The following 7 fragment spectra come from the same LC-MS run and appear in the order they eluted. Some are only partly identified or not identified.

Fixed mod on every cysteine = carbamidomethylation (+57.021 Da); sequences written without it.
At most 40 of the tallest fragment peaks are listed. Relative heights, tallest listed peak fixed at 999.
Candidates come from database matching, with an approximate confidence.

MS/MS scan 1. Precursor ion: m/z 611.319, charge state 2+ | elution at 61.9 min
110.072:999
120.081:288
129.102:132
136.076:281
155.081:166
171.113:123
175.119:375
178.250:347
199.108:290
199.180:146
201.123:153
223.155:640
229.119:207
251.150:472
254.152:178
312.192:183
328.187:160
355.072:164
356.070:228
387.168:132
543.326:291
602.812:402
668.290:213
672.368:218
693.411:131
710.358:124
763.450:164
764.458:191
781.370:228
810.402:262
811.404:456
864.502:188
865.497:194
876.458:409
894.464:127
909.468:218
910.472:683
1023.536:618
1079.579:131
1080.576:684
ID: LDVLLN(+0.98)NYEK
Assignment confidence: 35%
Not ruled out: LDVLLNN(+0.98)YEK (confidence 25%)
Peak identities (first sequence):
mz,ion
129.102,y1-H2O
136.076,imm(Y)
201.123,a2
229.119,b2
328.187,b3
602.812,precursor-NH3²⁺
668.290,y5
781.370,y6
876.458,y7-H2O
894.464,y7

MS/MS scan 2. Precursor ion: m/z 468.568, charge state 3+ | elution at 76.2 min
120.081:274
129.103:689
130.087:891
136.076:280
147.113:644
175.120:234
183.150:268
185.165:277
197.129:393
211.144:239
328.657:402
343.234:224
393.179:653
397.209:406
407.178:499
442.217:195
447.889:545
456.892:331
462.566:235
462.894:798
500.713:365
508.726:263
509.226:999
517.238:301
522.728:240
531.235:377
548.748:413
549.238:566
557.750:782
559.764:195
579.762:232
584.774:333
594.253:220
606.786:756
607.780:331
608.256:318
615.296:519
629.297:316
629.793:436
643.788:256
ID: no reliable match

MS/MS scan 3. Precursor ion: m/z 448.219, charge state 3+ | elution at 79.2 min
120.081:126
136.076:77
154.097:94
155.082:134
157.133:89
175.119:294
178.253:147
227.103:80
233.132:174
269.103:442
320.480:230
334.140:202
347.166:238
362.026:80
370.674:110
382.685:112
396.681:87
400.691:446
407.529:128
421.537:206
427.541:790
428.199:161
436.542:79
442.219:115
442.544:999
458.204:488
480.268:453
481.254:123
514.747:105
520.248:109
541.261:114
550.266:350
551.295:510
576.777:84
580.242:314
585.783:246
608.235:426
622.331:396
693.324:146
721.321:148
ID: QAAIDALAAGFTR with a calcium ion in place of two protons (+37.947 Da) (unlocalised)
Assignment confidence: 40%
Peak identities:
mz,ion
120.081,imm(F)
175.119,y1
442.219,precursor-H2O³⁺
442.544,precursor-NH3³⁺
551.295,y5
580.242,a6
608.235,b6
622.331,y6
693.324,a7
721.321,b7

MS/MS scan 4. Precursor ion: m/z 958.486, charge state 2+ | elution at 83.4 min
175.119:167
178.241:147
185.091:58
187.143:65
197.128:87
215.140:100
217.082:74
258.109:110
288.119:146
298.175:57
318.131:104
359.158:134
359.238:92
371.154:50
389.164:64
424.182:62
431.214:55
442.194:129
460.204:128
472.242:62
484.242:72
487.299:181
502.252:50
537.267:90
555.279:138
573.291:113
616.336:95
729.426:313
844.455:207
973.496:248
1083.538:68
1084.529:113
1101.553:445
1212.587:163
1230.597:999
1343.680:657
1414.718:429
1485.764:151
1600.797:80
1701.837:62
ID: LTTDAAIEQEDLEQALR
Assignment confidence: 99%
Elemental formula: C80H134N22O32
Calculated monoisotopic mass: 1914.9535 Da
Intensity explained: 89%
Backbone bonds with an ion: 14 of 16
Order taken from the database: L1-T2, A15-L16
Peak identities:
mz,ion
175.119,y1
187.143,a2
197.128,b2-H2O
215.140,b2
217.082,TD internal
258.109,EQ internal
288.119,TDA internal
298.175,b3-H2O
318.131,TTD internal
359.158,TDAA internal
359.238,y3
389.164,TTDA internal
431.214,b4
484.242,b5-H2O
487.299,y4
502.252,b5
555.279,b6-H2O
573.291,b6
616.336,y5
729.426,y6
844.455,y7
973.496,y8
1083.538,y9-H2O
1084.529,y9-NH3
1101.553,y9
1212.587,y10-H2O
1230.597,y10
1343.680,y11
1414.718,y12
1485.764,y13
1600.797,y14
1701.837,y15

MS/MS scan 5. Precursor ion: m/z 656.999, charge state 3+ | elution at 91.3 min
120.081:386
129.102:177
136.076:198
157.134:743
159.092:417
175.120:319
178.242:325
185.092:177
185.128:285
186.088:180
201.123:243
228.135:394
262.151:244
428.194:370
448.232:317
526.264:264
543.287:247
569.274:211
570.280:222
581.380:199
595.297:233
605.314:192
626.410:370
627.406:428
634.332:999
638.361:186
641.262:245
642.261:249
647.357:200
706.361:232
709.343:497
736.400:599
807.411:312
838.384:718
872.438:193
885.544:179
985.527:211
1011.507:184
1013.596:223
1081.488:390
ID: AILSDLEQSGFTTSELEK with an M+1 precursor
Assignment confidence: 90%
Elemental formula: C85H138N20O33
Calculated monoisotopic mass: 1966.9735 Da
Intensity explained: 20%
Backbone bonds with an ion: 5 of 17
Order taken from the database: A1-I2, L3-S9, G10-F11, S14-K18
Peak identities:
mz,ion
120.081,imm(F)
129.102,y1-H2O
157.134,a2
185.128,b2
605.314,y5
706.361,y6
807.411,y7
1011.507,y9

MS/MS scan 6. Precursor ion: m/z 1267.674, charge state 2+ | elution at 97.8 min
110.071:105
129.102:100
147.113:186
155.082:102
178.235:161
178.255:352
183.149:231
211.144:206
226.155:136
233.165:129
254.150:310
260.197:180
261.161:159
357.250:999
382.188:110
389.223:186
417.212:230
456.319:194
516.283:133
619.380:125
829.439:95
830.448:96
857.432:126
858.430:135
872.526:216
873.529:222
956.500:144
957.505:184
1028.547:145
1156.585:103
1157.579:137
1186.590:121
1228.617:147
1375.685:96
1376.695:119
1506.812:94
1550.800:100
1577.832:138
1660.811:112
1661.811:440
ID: FLSQPFHVAEAFTGQPGVYVPLK with an M+2 precursor
Assignment confidence: 90%
Elemental formula: C122H178N28O31
Calculated monoisotopic mass: 2531.3213 Da
Intensity explained: 68%
Backbone bonds with an ion: 10 of 22
Order taken from the database: F1-L2, S3-H7, A9-E10, A11-Q15, P16-V18
Peak identities:
mz,ion
110.071,imm(H)
129.102,y1-H2O
147.113,y1
233.165,a2
254.150,PGV internal
260.197,y2
261.161,b2
357.250,y3
382.188,PFH internal
417.212,PGVY internal
456.319,y4
516.283,PGVYV internal
619.380,y5
829.439,a7
830.448,a7 iso1
857.432,b7
858.430,b7 iso1
872.526,y8
873.529,y8 iso1
956.500,b8
957.505,b8 iso1
1156.585,b10
1157.579,b10 iso1
1660.811,b15
1661.811,b15 iso1

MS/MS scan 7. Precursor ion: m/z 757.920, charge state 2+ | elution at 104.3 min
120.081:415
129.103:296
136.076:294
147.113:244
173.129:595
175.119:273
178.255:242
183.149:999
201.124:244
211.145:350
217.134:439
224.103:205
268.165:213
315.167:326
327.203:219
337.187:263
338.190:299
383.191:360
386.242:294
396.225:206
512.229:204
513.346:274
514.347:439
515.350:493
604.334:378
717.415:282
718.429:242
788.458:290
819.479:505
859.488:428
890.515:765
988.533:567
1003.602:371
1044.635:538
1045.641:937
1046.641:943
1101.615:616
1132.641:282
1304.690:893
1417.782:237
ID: PLGDELATIMIVSR
Assignment confidence: 50%
Not ruled out: PIGDELATIMIVSR (confidence 50%)
Peak identities (first sequence):
mz,ion
175.119,y1
183.149,a2
211.145,b2
268.165,b3
383.191,b4
718.429,y6
819.479,y7
890.515,y8
1003.602,y9
1132.641,y10
1304.690,y12
1417.782,y13

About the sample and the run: Taxon: Moorella thermoacetica ATCC 39073. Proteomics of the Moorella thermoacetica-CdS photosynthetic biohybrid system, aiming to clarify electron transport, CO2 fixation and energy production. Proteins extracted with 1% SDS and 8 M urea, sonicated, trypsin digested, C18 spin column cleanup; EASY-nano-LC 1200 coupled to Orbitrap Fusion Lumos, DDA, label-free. Conditions of this sample: strain: ATCC 39073. The peptides come from proteins digested with trypsin. How were the spectra acquired? On Orbitrap Fusion Lumos, using HCD.